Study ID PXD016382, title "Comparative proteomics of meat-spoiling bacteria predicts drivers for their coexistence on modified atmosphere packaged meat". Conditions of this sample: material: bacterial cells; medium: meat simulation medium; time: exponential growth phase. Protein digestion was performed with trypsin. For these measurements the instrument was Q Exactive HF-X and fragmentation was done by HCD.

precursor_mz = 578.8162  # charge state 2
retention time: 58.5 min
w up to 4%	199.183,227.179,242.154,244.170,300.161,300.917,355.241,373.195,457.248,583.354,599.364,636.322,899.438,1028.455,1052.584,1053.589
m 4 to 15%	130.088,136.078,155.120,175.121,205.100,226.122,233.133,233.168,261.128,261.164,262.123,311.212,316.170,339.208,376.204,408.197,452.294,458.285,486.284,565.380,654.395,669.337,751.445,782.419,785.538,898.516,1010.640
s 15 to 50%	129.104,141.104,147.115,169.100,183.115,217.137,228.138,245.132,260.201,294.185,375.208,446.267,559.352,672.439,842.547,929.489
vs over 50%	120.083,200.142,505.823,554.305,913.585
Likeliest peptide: NLFLDPYFK
Est. probability: 99%
Modifications: none
Formula: C58H81N11O14
Calculated mass: 1155.5964 Da
Backbone bonds with an ion: 7 of 8
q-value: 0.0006
Source protein: 6-phosphogluconate dehydrogenase, decarboxylating (gndA, A0A1D2LDY5)
Residues: 388-396
Species: Brochothrix thermosphacta
Observed mass: 1155.618 Da
Fragment annotation: y1 147.115, y2 294.185, y3 457.248, y4 554.305, y5 669.337, y6 782.419, y7 929.489, b2 228.138, b3 375.208, y1-H2O 129.104, y1-NH3 130.088, a2 200.142, internal PY-CO 233.133, internal LF-CO 233.168, internal PY 261.128, internal LF 261.164, internal PYF 408.197, immonium F 120.083, immonium Y 136.078